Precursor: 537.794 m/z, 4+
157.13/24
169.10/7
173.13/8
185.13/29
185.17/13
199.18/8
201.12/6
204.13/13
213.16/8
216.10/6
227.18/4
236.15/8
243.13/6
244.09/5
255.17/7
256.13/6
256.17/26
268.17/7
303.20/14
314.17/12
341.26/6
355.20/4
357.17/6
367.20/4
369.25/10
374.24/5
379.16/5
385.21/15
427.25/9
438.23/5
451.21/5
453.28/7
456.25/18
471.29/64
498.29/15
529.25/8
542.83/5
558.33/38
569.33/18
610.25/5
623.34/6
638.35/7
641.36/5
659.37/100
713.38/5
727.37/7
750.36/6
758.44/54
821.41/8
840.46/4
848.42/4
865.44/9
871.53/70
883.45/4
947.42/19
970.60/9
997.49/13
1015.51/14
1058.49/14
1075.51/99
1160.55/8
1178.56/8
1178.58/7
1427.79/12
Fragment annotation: y(2) at 204.13, y(3) at 303.20, y(4) at 374.24, y(5) at 471.29, y(5)++ at 236.15, y(6) at 558.33, y(7) at 659.37, y(8) at 758.44, y(9) at 871.53, y(10) at 970.60, b(2) at 185.13, b(3) at 256.17, b(4) at 369.25, b(5) at 498.29, b(6) at 569.33, b(8) at 713.38, b(11) at 1015.51, b(12) at 1178.56, y(7)-H2O at 641.36, b(7)-H2O at 638.35, b(10)-H2O at 883.45, b(11)-H2O at 997.49, b(12)-H2O at 1160.55, a(2) at 157.13, a(4) at 341.26, int PA at 169.10, int VT-CO at 173.13, int VL-CO at 185.17, int VT at 201.12, int VL at 213.16, int TN at 216.10, int LE at 243.13, int SPA at 256.13, int PAV at 268.17, int ALE at 314.17, int SPAV at 355.20, int TSPA at 357.17, int TNY at 379.16, int AALE at 385.21
Interpretation: LAALEASGSTNYVLVTSPAVGK (confidence 0.99)
Modifications: none; Explained intensity: 70%; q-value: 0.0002; Observed mass: 2147.147 Da

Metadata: The sample originates from Arabidopsis thaliana. Digestion enzyme: trypsin. Run on Q Exactive HF. Note that fragments of known charge are reported as if singly charged.